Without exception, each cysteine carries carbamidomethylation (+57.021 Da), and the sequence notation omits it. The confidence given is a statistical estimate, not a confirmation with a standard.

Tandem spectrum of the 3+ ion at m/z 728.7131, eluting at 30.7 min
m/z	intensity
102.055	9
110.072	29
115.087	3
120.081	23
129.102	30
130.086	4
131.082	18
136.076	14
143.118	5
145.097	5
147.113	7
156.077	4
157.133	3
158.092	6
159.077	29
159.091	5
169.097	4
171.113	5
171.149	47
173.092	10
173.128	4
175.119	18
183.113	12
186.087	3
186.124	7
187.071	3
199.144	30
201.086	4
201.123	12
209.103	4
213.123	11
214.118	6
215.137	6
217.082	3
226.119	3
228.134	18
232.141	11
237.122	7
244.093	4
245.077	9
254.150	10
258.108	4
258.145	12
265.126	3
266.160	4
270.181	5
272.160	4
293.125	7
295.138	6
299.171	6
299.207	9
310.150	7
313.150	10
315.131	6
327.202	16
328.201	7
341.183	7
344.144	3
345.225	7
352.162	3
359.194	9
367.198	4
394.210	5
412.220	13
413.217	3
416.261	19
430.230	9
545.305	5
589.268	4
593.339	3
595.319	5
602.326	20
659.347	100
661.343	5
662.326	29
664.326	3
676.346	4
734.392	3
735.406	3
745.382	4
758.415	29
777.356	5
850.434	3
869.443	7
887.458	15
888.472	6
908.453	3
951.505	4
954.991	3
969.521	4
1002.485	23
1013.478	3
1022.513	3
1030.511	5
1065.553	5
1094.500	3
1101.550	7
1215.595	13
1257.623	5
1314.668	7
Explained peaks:
- y7, 659.347
- y8, 758.415
- y10, 1002.485
- y6, 602.326
- y4, 416.261
- y1, 175.119
- y9, 887.458
- y12, 1215.595
- y2, 232.141
- int. VTA-H2O, 254.150
- immonium E, 102.055
- y3-NH3, 328.201
- a2, 186.124
- y3, 345.225
- y13, 1314.668
- y11, 1101.550
- y9-H2O, 869.443
- y1-NH3, 158.092
- int. GGEA, 315.131
- b2, 214.118
- y5, 545.305
- immonium W, 159.091
- int. VTA, 272.160
- int. GGE, 244.093
- int. GEA, 258.108
- int. VDE, 344.144
Interpretation: (+43.01)-AVTALWGKVNVDEVGGEALGR (0.70); else AVTALWGK(+43.01)VNVDEVGGEALGR (0.20)
The site of the modification is ambiguous.
Protein: Hemoglobin subunit beta (HBB, P68871) | Protein's organism: Homo sapiens

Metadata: Organism: Homo sapiens. Recorded for this sample: material: tumor-near breast tissue section; clinical group: breast adenocarcinoma; method: label-free LC-MS/MS, Q Exactive. Fragmentation by HCD.